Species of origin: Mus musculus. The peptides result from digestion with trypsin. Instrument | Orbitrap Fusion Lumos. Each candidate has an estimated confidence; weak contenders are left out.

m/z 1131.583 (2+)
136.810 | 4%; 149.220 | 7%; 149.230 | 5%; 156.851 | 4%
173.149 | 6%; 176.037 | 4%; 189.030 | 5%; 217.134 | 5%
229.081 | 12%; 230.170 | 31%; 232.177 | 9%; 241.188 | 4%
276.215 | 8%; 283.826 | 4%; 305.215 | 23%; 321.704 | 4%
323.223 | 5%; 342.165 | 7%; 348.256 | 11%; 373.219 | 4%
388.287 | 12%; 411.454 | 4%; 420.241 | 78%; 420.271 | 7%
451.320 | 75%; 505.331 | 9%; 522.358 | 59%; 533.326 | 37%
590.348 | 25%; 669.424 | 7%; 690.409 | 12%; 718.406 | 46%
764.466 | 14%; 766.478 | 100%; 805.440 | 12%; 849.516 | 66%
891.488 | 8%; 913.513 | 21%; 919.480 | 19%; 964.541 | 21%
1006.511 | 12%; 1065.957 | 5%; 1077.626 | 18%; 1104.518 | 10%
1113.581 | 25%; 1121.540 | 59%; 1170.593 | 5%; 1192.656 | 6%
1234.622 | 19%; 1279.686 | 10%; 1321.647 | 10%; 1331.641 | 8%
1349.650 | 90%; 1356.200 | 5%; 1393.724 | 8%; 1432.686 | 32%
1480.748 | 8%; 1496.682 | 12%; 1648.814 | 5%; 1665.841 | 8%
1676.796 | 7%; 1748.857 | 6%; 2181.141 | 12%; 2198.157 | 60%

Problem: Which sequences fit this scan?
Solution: (+304.21)-DLGQSNSDLDM(+15.99)PFAK(+304.21) 99%

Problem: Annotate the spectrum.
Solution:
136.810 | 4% [unassigned]; 149.220 | 7% [unassigned]; 149.230 | 5% [unassigned]; 156.851 | 4% [unassigned]
173.149 | 6% [unassigned]; 176.037 | 4% [unassigned]; 189.030 | 5% [unassigned]; 217.134 | 5% [unassigned]
229.081 | 12% [unassigned]; 230.170 | 31% [unassigned]; 232.177 | 9% [unassigned]; 241.188 | 4% [unassigned]
276.215 | 8% [unassigned]; 283.826 | 4% [unassigned]; 305.215 | 23% [cleaved tag]; 321.704 | 4% [unassigned]
323.223 | 5% [unassigned]; 342.165 | 7% [unassigned]; 348.256 | 11% [unassigned]; 373.219 | 4% [unassigned]
388.287 | 12% [unassigned]; 411.454 | 4% [unassigned]; 420.241 | 78% [b1]; 420.271 | 7% [unassigned]
451.320 | 75% [y1]; 505.331 | 9% [a2]; 522.358 | 59% [y2]; 533.326 | 37% [b2]
590.348 | 25% [b3]; 669.424 | 7% [y3]; 690.409 | 12% [a4]; 718.406 | 46% [b4]
764.466 | 14% [unassigned]; 766.478 | 100% [y4]; 805.440 | 12% [b5]; 849.516 | 66% [y5-CH4SO]
891.488 | 8% [a6]; 913.513 | 21% [y5]; 919.480 | 19% [b6]; 964.541 | 21% [y6-CH4SO]
1006.511 | 12% [b7]; 1065.957 | 5% [unassigned]; 1077.626 | 18% [y7-CH4SO]; 1104.518 | 10% [b8-NH3]
1113.581 | 25% [unassigned]; 1121.540 | 59% [b8]; 1170.593 | 5% [unassigned]; 1192.656 | 6% [y8-CH4SO]
1234.622 | 19% [b9]; 1279.686 | 10% [y9-CH4SO]; 1321.647 | 10% [a10]; 1331.641 | 8% [b10-H2O]
1349.650 | 90% [b10]; 1356.200 | 5% [unassigned]; 1393.724 | 8% [y10-CH4SO]; 1432.686 | 32% [b11-CH4SO]
1480.748 | 8% [unassigned]; 1496.682 | 12% [b11]; 1648.814 | 5% [unassigned]; 1665.841 | 8% [y13-CH4SO]
1676.796 | 7% [unassigned]; 1748.857 | 6% [unassigned]; 2181.141 | 12% [unassigned]; 2198.157 | 60% [unassigned]

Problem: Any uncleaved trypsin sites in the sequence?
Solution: Zero missed sites.

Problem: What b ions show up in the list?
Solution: b1, b2, b3, b4, b5, b6, b7, b8, b9, b10 and b11.